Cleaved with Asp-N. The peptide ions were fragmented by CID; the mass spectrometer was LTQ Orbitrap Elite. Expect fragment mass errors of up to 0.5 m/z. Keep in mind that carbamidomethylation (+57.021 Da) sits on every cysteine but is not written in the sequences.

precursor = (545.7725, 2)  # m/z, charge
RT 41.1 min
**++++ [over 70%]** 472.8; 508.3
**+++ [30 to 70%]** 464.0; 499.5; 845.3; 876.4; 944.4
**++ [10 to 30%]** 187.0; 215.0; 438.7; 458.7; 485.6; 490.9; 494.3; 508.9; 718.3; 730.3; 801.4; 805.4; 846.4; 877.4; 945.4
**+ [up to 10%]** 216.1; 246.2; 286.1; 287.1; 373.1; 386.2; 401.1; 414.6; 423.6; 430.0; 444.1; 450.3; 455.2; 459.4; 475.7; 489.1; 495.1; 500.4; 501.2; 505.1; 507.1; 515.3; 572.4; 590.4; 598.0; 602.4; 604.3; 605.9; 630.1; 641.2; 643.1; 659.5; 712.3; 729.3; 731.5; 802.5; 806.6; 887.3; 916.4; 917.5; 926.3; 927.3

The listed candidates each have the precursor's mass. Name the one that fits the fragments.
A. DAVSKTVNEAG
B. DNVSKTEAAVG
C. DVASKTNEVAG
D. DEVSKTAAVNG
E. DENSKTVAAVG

C fits best.

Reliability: 99%
Explained peaks: a2 at 187.0, b2 at 215.0, y3 at 246.2, b3 at 286.1, b4 at 373.1, y9^2+ at 438.7, b9^2+ at 472.8, y5 at 489.1, b5 at 501.2, b10^2+ at 508.3, b6 at 602.4, y7 at 718.3, y8 at 805.4, b8 at 845.3, b8 isotope at 846.4, y9 at 876.4, y9 isotope at 877.4, a9 at 916.4, b9-17 at 927.3, b9 at 944.4, b9 isotope at 945.4